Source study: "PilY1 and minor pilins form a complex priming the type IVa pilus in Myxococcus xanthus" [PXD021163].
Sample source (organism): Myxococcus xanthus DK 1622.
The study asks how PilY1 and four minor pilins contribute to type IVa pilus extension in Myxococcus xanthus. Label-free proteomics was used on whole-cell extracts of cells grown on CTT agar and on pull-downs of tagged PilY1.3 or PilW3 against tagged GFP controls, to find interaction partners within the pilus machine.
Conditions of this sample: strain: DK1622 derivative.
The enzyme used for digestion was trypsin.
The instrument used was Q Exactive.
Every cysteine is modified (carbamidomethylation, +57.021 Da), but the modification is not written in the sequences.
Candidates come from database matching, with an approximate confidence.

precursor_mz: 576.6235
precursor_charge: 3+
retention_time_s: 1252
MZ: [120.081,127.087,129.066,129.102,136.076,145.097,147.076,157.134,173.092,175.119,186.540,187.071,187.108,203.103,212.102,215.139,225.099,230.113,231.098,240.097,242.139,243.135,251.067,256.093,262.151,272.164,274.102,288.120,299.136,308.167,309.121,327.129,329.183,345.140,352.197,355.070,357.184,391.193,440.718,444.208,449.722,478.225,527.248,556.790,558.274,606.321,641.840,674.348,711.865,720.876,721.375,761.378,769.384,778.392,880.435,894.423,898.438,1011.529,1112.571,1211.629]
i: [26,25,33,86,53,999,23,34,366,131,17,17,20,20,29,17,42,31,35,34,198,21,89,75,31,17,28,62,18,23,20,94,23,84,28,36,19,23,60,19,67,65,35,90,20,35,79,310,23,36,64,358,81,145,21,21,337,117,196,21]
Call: TADGTAVTLHSPVSSER (near certain, 99%)
Elemental formula: C71H118N22O28; Theoretical neutral mass: 1726.8486 Da; Intensity explained: 80%; Cleavages seen: 13 of 16; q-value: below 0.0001; Protein: Ig-like domain-containing protein (MXAN_4439, Q1D413); Residues: 621-637; Taxon: Myxococcus xanthus
Peak identities: 175.119 is y1, 391.193 is y3, 478.225 is y4, 674.348 is y6, 761.378 is y7, 898.438 is y8, 449.722 is y8(2+), 1011.529 is y9, 1112.571 is y10, 556.790 is y10(2+), 1211.629 is y11, 606.321 is y11(2+), 641.840 is y12(2+), 720.876 is y14(2+), 778.392 is y15(2+), 173.092 is b2, 288.120 is b3, 345.140 is b4, 880.435 is y8-H2O, 440.718 is y8-H2O(2+), 711.865 is y14-H2O(2+), 769.384 is y15-H2O(2+), 327.129 is b4-H2O, 145.097 is a2, 187.071 is int AD, 187.108 is int VS, 212.102 is int GTA-H2O, 215.139 is int TL, 225.099 is int HS, 230.113 is int GTA, 256.093 is int DGT-H2O, 274.102 is int DGT, 329.183 is int GTAV, 352.197 is int TLH